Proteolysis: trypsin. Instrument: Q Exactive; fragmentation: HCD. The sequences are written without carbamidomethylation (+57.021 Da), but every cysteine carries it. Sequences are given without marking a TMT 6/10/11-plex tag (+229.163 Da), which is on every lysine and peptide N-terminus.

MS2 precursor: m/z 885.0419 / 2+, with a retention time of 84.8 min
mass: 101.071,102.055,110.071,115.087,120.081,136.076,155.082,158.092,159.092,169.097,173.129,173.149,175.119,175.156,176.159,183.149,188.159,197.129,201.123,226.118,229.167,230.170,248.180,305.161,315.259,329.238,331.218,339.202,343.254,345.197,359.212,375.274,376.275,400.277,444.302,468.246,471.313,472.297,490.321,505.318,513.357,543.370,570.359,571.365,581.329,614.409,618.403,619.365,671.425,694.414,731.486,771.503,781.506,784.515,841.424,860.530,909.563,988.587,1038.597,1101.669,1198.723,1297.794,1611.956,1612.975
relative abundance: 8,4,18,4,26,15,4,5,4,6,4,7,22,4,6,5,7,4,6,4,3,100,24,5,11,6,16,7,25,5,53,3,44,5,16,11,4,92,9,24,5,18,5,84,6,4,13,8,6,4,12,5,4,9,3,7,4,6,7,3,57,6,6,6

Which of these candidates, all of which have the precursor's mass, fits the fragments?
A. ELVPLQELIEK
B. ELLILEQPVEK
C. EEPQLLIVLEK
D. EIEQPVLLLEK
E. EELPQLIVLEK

Result: A, ELVPLQELIEK. For the b and y ions, the match counts are 15 for A, 5 for B, 4 for C, 8 for D and 4 for E.

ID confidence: 99%
Fragment matches:
* 101.07 = immonium Q
* 102.06 = immonium E
* 197.13 = internal VP
* 230.17 = intact tag
* 331.22 = a_1
* 339.20 = internal PLQ
* 359.21 = b_1
* 376.28 = y_1
* 444.30 = a_2
* 468.25 = internal PLQE
* 472.30 = b_2
* 505.32 = y_2
* 543.37 = a_3
* 571.37 = b_3
* 581.33 = internal PLQEL
* 618.40 = y_3
* 694.41 = internal PLQELI
* 731.49 = y_4
* 781.51 = b_5
* 860.53 = y_5
* 909.56 = b_6
* 988.59 = y_6
* 1038.60 = b_7
* 1101.67 = y_7
* 1198.72 = y_8
* 1297.79 = y_9